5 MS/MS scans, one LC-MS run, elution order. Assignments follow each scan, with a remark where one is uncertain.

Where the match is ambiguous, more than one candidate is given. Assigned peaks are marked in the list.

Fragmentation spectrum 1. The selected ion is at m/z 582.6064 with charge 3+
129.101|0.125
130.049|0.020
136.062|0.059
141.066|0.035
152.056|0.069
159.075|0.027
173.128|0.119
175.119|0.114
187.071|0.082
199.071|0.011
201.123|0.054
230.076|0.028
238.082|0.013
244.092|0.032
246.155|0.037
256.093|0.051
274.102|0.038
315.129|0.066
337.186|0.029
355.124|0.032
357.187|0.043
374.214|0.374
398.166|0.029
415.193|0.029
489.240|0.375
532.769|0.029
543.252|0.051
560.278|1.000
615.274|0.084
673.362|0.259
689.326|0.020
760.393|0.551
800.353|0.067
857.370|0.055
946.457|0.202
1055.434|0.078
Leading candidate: unidentified

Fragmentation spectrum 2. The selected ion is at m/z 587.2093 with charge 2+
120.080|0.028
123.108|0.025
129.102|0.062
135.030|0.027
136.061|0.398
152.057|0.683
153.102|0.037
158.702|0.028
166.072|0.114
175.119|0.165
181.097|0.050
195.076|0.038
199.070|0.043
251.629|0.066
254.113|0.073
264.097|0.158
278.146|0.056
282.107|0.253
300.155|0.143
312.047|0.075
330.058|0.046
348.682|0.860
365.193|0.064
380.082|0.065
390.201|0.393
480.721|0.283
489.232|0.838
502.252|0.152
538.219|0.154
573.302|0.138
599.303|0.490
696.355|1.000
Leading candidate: no reliable match

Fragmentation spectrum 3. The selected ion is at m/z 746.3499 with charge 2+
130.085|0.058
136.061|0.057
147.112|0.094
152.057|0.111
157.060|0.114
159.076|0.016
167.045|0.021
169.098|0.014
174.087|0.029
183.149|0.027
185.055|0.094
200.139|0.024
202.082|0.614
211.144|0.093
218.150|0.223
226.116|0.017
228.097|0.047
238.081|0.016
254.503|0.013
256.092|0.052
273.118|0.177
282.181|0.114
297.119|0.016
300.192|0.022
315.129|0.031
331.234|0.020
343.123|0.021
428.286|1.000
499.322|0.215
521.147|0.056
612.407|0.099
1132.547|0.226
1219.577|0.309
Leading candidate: unassigned

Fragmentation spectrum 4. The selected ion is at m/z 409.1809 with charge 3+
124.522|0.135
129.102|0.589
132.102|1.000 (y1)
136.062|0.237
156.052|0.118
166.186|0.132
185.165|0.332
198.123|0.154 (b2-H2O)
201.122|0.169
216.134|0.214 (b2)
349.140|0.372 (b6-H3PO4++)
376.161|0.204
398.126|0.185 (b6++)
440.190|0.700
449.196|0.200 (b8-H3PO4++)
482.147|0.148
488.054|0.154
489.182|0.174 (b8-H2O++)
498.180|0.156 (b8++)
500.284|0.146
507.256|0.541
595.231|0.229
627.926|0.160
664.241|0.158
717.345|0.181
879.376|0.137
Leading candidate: SKS[Phospho]C[Carbamidomethyl]HDLSVL - 0.60; else S[Phospho]KSC[Carbamidomethyl]HDLSVL - 0.30
The site of the modification is ambiguous.

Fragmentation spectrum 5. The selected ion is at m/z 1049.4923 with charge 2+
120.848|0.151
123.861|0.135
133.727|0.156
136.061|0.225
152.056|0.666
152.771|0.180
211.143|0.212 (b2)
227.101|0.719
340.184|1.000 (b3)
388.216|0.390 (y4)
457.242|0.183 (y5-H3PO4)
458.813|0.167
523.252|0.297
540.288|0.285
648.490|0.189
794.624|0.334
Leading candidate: IPEISIQDM[Oxidation]TAQVTS[Phospho]PSGK - 0.55

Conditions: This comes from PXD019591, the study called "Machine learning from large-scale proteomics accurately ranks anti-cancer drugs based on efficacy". Origin (species): Homo sapiens. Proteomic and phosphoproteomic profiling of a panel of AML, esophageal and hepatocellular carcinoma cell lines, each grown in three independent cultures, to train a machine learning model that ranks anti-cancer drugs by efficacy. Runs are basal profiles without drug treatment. Sample details: material: cancer cell line. Enzymatic digestion was performed using trypsin. Spectra were acquired on Q Exactive Plus.